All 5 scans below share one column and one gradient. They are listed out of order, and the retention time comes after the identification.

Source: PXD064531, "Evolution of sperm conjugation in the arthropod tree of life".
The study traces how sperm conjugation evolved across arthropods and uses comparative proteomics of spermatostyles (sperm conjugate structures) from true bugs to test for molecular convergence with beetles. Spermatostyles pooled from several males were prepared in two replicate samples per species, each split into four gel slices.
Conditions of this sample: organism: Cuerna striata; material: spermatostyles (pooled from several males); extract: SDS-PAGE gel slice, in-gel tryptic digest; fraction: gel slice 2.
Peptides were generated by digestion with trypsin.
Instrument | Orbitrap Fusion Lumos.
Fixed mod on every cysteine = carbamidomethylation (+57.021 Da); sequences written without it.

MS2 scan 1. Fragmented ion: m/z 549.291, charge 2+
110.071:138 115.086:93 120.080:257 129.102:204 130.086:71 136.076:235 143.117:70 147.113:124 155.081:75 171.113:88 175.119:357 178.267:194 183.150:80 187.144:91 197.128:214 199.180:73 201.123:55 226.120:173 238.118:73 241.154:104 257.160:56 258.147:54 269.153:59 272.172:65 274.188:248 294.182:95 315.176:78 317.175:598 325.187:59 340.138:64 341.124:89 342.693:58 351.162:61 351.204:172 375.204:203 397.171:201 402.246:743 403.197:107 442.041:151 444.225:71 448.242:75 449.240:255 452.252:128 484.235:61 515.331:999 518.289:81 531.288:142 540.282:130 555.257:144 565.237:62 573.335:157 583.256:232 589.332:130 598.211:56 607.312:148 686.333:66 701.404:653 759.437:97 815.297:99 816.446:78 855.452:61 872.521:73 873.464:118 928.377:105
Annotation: 175.119 y1 | 274.188 y2 | 402.246 y3 | 515.331 y4 | 701.404 y5 | 351.204 y5++ | 816.446 y6 | 873.464 y7 | 397.171 b4 | 583.256 b5 | 257.160 y2-NH3 | 342.693 y5-NH3++ | 855.452 y7-H2O | 565.237 b5-H2O | 197.128 a2 | 555.257 a5 | 540.282 p-H2O++ | 143.117 internal LG-CO | 171.113 internal LG
Best hit: (-17.03)-QLGDWLQVR (prob. 99%)
Recorded at 108.8 min

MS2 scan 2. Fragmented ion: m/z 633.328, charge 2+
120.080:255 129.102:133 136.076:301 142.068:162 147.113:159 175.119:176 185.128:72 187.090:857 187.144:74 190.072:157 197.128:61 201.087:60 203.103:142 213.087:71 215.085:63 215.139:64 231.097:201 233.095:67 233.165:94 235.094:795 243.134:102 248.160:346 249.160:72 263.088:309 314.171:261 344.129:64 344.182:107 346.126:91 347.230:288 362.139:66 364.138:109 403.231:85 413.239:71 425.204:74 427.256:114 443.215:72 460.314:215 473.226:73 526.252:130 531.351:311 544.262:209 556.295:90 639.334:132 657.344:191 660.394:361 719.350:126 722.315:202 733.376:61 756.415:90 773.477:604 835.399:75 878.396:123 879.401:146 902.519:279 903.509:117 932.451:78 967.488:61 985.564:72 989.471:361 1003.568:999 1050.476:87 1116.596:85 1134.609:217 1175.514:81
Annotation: 147.113 y1 | 248.160 y2 | 347.230 y3 | 460.314 y4 | 531.351 y5 | 660.394 y6 | 773.477 y7 | 902.519 y8 | 1003.568 y9 | 1134.609 y10 | 263.088 b2 | 364.138 b3 | 129.102 y1-H2O | 985.564 y9-H2O | 1116.596 y10-H2O | 346.126 b3-H2O | 235.094 a2 | 185.128 internal AL | 201.087 internal EA | 203.103 internal TE-CO | 213.087 internal TE-H2O | 215.085 internal MT-H2O | 215.139 internal EL-CO | 231.097 internal TE | 233.095 internal MT | 243.134 internal EL | 314.171 internal LEA | 344.129 internal MTE-H2O | 344.182 internal TEL | 362.139 internal MTE | 413.239 internal EALV | 427.256 internal LEAL | 443.215 internal ELEA | 473.226 internal TELE
Best hit: MMTELEALVTK (prob. 99%)
Recorded at 85.9 min

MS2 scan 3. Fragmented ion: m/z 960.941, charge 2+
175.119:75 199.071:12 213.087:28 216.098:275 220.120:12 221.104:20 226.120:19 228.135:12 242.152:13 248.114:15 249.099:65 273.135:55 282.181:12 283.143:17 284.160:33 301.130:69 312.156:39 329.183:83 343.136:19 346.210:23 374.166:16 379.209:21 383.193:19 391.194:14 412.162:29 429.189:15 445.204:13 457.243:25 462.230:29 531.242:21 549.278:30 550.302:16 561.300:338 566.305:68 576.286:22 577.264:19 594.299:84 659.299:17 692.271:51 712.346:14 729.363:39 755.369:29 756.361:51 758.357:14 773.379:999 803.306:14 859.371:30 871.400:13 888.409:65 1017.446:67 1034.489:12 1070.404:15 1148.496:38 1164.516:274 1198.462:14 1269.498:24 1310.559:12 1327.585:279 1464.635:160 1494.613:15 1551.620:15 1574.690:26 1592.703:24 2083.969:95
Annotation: 175.119 y1 | 391.194 y3 | 462.230 y4 | 561.300 y5 | 773.379 y7 | 888.409 y8 | 1017.446 y9 | 1164.516 y10 | 1327.585 y11 | 1464.635 y12 | 1592.703 y13 | 216.098 b2 | 329.183 b3 | 457.243 b4 | 594.299 b5 | 1148.496 b9 | 374.166 y3-NH3 | 445.204 y4-NH3 | 659.299 y6-NH3 | 755.369 y7-H2O | 756.361 y7-NH3 | 1310.559 y11-NH3 | 1574.690 y13-H2O | 199.071 b2-NH3 | 312.156 b3-NH3 | 576.286 b5-H2O | 566.305 a5 | 213.087 internal DP | 228.135 internal NI | 242.152 internal IQ | 273.135 internal HY-CO | 301.130 internal HY | 379.209 internal IQH | 383.193 internal PDVA | 429.189 internal QHY
Best hit: TNIQHYFEDPDVASER (prob. 99%)
Recorded at 66.8 min

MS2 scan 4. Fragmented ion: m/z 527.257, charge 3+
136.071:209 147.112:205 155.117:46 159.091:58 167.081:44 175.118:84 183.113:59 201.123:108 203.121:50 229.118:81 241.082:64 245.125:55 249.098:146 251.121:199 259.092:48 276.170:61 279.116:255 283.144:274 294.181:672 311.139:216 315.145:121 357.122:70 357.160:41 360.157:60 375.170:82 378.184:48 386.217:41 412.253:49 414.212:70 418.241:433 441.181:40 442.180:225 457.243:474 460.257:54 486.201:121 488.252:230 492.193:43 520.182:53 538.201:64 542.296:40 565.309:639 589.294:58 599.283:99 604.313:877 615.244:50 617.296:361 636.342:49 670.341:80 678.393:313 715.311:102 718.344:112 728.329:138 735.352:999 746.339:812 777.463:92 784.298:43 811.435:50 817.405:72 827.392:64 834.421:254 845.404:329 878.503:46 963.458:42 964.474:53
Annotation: 147.112 y1 | 294.181 y2 | 457.243 y3 | 604.313 y4 | 735.352 y5 | 834.421 y6 | 963.458 y7 | 375.170 b3 | 488.252 b4 | 617.296 b5 | 746.339 b6 | 845.404 b7 | 276.170 y2-H2O | 357.160 b3-H2O | 599.283 b5-H2O | 728.329 b6-H2O | 827.392 b7-H2O | 460.257 a4 | 718.344 a6 | 817.405 a7 | 201.123 internal DL-CO | 229.118 internal DL | 241.082 internal EE-H2O | 251.121 internal MF-CO | 259.092 internal EE | 279.116 internal MF | 283.144 internal FY-CO | 311.139 internal FY | 360.157 internal MDL | 378.184 internal VMF | 442.180 internal MFY
Best hit: KMDLEEVMFYFK (prob. 99%)
Likely also present: EMNYYTVLFGVSR (3+), giving 175.118 y1 | 418.241 y4 | 565.309 y5 | 678.393 y6 | 777.463 y7 | 878.503 y8
Recorded at 102.7 min

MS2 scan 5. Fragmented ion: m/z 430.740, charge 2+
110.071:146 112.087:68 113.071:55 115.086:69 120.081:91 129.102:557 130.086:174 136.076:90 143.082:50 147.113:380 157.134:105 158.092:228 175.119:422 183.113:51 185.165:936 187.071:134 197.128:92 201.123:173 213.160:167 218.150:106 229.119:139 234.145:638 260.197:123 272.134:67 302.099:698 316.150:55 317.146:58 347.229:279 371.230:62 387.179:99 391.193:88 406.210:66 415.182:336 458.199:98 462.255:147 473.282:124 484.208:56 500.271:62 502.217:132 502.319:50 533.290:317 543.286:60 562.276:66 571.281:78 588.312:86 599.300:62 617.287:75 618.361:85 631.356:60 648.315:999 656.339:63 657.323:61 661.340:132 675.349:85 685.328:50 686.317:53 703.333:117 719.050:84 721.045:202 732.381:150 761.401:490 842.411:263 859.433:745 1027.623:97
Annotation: 147.113 y1 | 234.145 y2 | 347.229 y3 | 462.255 y4 | 533.290 y5 | 648.315 y6 | 761.401 y7 | 213.160 b2 | 129.102 y1-H2O | 130.086 y1-NH3 | 316.150 y6-NH3++ | 185.165 a2 | 302.099 internal DAD | 415.182 internal LDAD
Best hit: VLDADISK (prob. 99%)
Likely also present: RDDALNR (2+), giving 175.119 y1 | 272.134 b2 | 458.199 b4 | 473.282 y4 | 571.281 b5 | 588.312 y5 | 685.328 b6 | 703.333 y6
Recorded at 43.8 min